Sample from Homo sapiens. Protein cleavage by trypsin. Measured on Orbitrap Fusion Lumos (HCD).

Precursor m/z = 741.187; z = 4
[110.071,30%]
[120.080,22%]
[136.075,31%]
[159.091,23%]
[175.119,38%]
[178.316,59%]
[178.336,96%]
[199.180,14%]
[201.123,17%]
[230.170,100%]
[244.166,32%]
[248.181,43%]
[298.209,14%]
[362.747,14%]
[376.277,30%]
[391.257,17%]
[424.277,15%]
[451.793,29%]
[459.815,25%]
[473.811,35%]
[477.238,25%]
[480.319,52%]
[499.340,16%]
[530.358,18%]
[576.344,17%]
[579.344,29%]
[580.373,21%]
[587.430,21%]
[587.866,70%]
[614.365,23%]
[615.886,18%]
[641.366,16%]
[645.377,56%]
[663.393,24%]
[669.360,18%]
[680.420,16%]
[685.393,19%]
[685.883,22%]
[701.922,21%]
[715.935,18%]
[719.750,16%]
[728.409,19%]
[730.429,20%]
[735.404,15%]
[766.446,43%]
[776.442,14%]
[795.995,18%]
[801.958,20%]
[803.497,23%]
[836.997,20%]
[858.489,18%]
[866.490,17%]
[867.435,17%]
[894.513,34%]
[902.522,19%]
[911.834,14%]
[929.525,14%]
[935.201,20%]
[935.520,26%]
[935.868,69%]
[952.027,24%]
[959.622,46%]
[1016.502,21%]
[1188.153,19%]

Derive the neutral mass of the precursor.
Neutral mass = 4 × (m/z − 1.00728) = 2960.719 Da.

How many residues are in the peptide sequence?
18 residues in total.

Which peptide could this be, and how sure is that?
[TMT6plex]-K[TMT6plex]PYVLN[Deamidated]DLEAEASLPEK[TMT6plex]K[TMT6plex]
Match probability: 99%

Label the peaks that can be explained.
- immonium Y, 136.075
- cleaved tag, 230.170
- y1, 376.277
- b3^2+, 424.277
- b4^2+, 473.811
- y4^2+, 480.319
- b5^2+, 530.358
- b6-NH3^2+, 579.344
- y6^2+, 580.373
- b1, 587.430
- b6^2+, 587.866
- y7^2+, 615.886
- b7^2+, 645.377
- y8^2+, 680.420
- b8^2+, 701.922
- y9^2+, 715.935
- b9^2+, 766.446
- b10^2+, 801.958
- y11^2+, 836.997
- b11^2+, 866.490
- y12^2+, 894.513
- y13^2+, 952.027
- y4, 959.622
- y17^2+, 1188.153

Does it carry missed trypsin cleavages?
Yes: after K17 (1 in all).

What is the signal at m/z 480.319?
The signal at m/z 480.319 is annotated y4^2+: the last 4 residues (PEKK), charge 2+.

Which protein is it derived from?
Nucleolar protein 16 (NOP16, Q9Y3C1), residues 90 to 107.